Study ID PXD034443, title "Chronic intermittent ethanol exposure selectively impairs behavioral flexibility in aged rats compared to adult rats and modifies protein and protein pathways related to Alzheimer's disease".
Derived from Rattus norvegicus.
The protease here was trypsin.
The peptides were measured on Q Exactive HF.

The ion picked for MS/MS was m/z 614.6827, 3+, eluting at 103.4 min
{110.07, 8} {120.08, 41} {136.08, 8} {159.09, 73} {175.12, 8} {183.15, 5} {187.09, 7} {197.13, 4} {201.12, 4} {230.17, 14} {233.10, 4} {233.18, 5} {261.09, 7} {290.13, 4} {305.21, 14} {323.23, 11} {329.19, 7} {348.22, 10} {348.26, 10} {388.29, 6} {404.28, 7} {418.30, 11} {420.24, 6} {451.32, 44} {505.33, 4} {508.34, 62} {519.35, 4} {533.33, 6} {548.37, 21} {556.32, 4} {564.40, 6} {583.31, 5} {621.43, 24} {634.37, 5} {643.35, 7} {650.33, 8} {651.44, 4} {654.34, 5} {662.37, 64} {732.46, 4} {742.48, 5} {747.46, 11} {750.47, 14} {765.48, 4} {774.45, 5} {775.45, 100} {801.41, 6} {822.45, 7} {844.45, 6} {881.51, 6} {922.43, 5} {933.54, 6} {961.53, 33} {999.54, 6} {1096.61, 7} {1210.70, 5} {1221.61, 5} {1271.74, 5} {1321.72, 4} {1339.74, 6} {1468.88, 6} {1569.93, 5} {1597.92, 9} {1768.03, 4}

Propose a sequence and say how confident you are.
* [TMTpro]-DLEIWMELGK[TMTpro] - 99%

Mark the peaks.
y1 451.32
y2 508.34
y3 621.43
y4 750.47
y5 881.51
b1 420.24
b2 533.33
b3 662.37
b4 775.45
b5 961.53
b7 1221.61
y4-H2O 732.46
a2 505.33
a3 634.37
a4 747.46
a5 933.54
int ME-CO 233.10
int ME 261.09
imm(W) 159.09
tag ion 305.21

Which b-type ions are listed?
b1, b2, b3, b4, b5 and b7.

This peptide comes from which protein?
Extracellular superoxide dismutase [Cu-Zn] (Sod3, Q08420), residues 48 to 57.

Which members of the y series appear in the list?
y1, y2, y3, y4 and y5.

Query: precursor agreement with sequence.
Referenced to the computed m/z of 614.6824, the error is +0.5 ppm.